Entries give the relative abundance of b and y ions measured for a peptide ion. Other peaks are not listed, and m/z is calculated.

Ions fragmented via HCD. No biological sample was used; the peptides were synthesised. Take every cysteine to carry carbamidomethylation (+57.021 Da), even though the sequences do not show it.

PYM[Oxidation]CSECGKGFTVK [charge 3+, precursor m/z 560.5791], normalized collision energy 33
147.1128, 100 "y1"
246.1812, 29 "y2"
261.1234, 61 "b2"
340.2105, 5 "y6²⁺"
347.2289, 20 "y3"
368.7213, 5 "y7²⁺"
408.1588, 39 "b3"
448.7366, 29 "y8²⁺"
494.2973, 6 "y4"
513.2579, 5 "y9²⁺"
551.3188, 64 "y5"
556.7739, 20 "y10²⁺"
565.2092, 2 "b9²⁺"
568.1894, 14 "b4"
593.7199, 9 "b10²⁺"
636.7892, 68 "y11²⁺"
655.2214, 12 "b5"
667.2542, 8 "b11²⁺"
679.4138, 9 "y6"
710.3069, 86 "y12²⁺"
717.7780, 9 "b12²⁺"
736.4352, 42 "y7"
767.3122, 3 "b13²⁺"
784.2640, 15 "b6"
791.8386, 71 "y13²⁺"
896.4658, 30 "y8"
944.2947, 6 "b7"
1001.3162, 5 "b8"
1025.5084, 14 "y9"
1112.5405, 21 "y10"
1129.4111, 3 "b9"
1272.5712, 18 "y11"

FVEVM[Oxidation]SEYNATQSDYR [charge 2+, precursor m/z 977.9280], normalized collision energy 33
175.1190, 16 "y1"
247.1441, 81 "b2"
338.1823, 100 "y2"
376.1867, 77 "b3"
453.2092, 12 "y3"
475.2551, 19 "b4"
540.2413, 26 "y4"
559.2491, 1 "y9²⁺"
622.2905, 5 "b5"
668.2998, 27 "y5"
709.3225, 2 "b6"
740.8041, 2 "y12²⁺"
769.3475, 45 "y6"
838.3651, 3 "b7"
840.3846, 40 "y7"
954.4276, 58 "y8"
1001.4285, 2 "b8"
1117.4908, 75 "y9"
1186.5085, 2 "b10"
1246.5334, 32 "y10"
1333.5656, 95 "y11"
1480.6010, 35 "y12"
1579.6693, 12 "y13"
1708.7119, 8 "y14"

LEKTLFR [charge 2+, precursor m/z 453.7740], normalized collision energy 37
175.1190, 41 "y1"
243.1339, 8 "b2"
322.1874, 19 "y2"
332.7107, 5 "y5²⁺"
371.2289, 2 "b3"
435.2714, 31 "y3"
472.2766, 3 "b4"
536.3191, 100 "y4"
664.4141, 69 "y5"
793.4567, 28 "y6"

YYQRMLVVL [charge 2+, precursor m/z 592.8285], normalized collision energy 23
132.1019, 9 "y1"
231.1703, 36 "y2"
327.1339, 3 "b2"
330.2387, 3 "y3"
428.2127, 12 "b6²⁺"
477.7469, 32 "b7²⁺"
527.2811, 17 "b8²⁺"
611.2936, 2 "b4"
730.4644, 2 "y6"
742.3341, 3 "b5"
855.4182, 24 "b6"
858.5229, 8 "y7"
954.4866, 100 "b7"
1021.5863, 1 "y8"
1053.5551, 25 "b8"

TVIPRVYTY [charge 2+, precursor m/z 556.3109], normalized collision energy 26
182.0812, 10 "y1"
201.1234, 58 "b2"
283.1288, 6 "y2"
314.2074, 10 "b3"
399.7109, 3 "y6²⁺"
456.2529, 11 "y7²⁺"
666.4297, 1 "b6"
701.3617, 2 "y5"
798.4145, 100 "y6"
829.4930, 7 "b7"
911.4985, 57 "y7"
930.5407, 9 "b8"

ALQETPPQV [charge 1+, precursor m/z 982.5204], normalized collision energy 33
185.1284, 2 "b2"
246.1448, 3 "y2"
313.1870, 3 "b3"
343.1976, 20 "y3"
440.2504, 100 "y4"
442.2296, 2 "b4"
541.2980, 3 "y5"

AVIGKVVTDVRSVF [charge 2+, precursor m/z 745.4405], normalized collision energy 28
166.0863, 2 "y1"
171.1128, 27 "b2"
265.1547, 1 "y2"
284.1969, 18 "b3"
341.2183, 16 "b4"
442.2660, 3 "b9²⁺"
469.3133, 24 "b5"
508.2878, 10 "y4"
568.3817, 58 "b6"
569.8508, 11 "b11²⁺"
575.3350, 20 "y10²⁺"
603.8457, 58 "y11²⁺"
607.3562, 100 "y5"
613.3668, 10 "b12²⁺"
660.3877, 90 "y12²⁺"
662.9010, 62 "b13²⁺"
667.4501, 25 "b7"
709.9219, 8 "y13²⁺"
722.3832, 17 "y6"
768.4978, 6 "b8"
823.4308, 45 "y7"
883.5247, 37 "b9"
922.4993, 75 "y8"
982.5931, 3 "b10"
1021.5677, 73 "y9"
1149.6626, 9 "y10"
1206.6841, 27 "y11"
1319.7682, 7 "y12"

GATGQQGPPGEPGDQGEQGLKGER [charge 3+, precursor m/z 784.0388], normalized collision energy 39
129.0659, 19 "b2"
175.1190, 44 "y1"
181.0951, 1 "y3²⁺"
230.1135, 26 "b3"
287.1350, 60 "b4"
304.1616, 24 "y2"
330.1954, 3 "y6²⁺"
361.1830, 67 "y3"
394.2247, 2 "y7²⁺"
415.1936, 19 "b5"
458.7460, 2 "y8²⁺"
487.2567, 6 "y9²⁺"
489.2780, 42 "y4"
551.2860, 11 "y10²⁺"
600.2736, 5 "b7"
602.3621, 13 "y5"
608.7994, 5 "y11²⁺"
637.3102, 9 "y12²⁺"
659.3835, 54 "y6"
685.8366, 96 "y13²⁺"
750.3578, 4 "y14²⁺"
778.8686, 2 "y15²⁺"
787.4421, 51 "y7"
827.3950, 24 "y16²⁺"
875.9214, 38 "y17²⁺"
904.4321, 3 "y18²⁺"
916.4847, 14 "y8"
973.5061, 55 "y9"
980.4432, 2 "b11"
1101.5647, 56 "y10"
1216.5917, 12 "y11"
1273.6132, 20 "y12"
1370.6659, 100 "y13"
1499.7085, 4 "y14"
1556.7300, 11 "y15"
1653.7827, 23 "y16"

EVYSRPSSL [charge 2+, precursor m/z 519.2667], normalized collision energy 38
132.1019, 12 "y1"
219.1339, 8 "y2"
229.1183, 8 "b2"
306.1660, 2 "y3"
403.2187, 17 "y4"
559.3198, 14 "y5"
635.3148, 2 "b5"
646.3519, 68 "y6"
809.4152, 100 "y7"
908.4836, 3 "y8"

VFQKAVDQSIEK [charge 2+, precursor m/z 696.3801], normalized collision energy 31
147.1128, 41 "y1"
247.1441, 28 "b2"
276.1554, 18 "y2"
375.2027, 34 "b3"
476.2715, 12 "y4"
509.2824, 16 "y9²⁺"
573.3117, 18 "y10²⁺"
574.3348, 22 "b5"
604.3301, 45 "y5"
646.8459, 68 "y11²⁺"
673.4032, 10 "b6"
719.3570, 31 "y6"
788.4301, 25 "b7"
818.4254, 29 "y7"
889.4625, 100 "y8"
1017.5575, 73 "y9"
1145.6161, 19 "y10"

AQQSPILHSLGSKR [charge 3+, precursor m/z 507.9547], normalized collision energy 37
175.1190, 42 "y1"
200.1030, 49 "b2"
303.2139, 4 "y2"
324.1954, 2 "y6²⁺"
328.1616, 6 "b3"
390.2459, 3 "y3"
392.7249, 34 "y7²⁺"
415.1936, 2 "b4"
447.2674, 27 "y4"
449.2669, 28 "y8²⁺"
505.8089, 8 "y9²⁺"
554.3353, 56 "y10²⁺"
560.3515, 26 "y5"
597.8513, 25 "y11²⁺"
610.3251, 4 "b12²⁺"
625.3304, 1 "b6"
647.3835, 100 "y6"
661.8806, 3 "y12²⁺"
784.4424, 99 "y7"
897.5265, 46 "y8"
1010.6105, 10 "y9"
1107.6633, 22 "y10"
1194.6953, 2 "y11"

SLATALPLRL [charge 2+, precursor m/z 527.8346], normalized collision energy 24
132.1019, 39 "y1"
201.1234, 54 "b2"
272.1605, 63 "b3"
373.2082, 22 "b4"
444.2453, 20 "b5"
462.2873, 20 "b9²⁺"
498.3398, 100 "y4"
557.3293, 24 "b6"
611.4239, 54 "y5"
682.4610, 33 "y6"
783.5087, 59 "y7"
854.5458, 43 "y8"
923.5673, 11 "b9"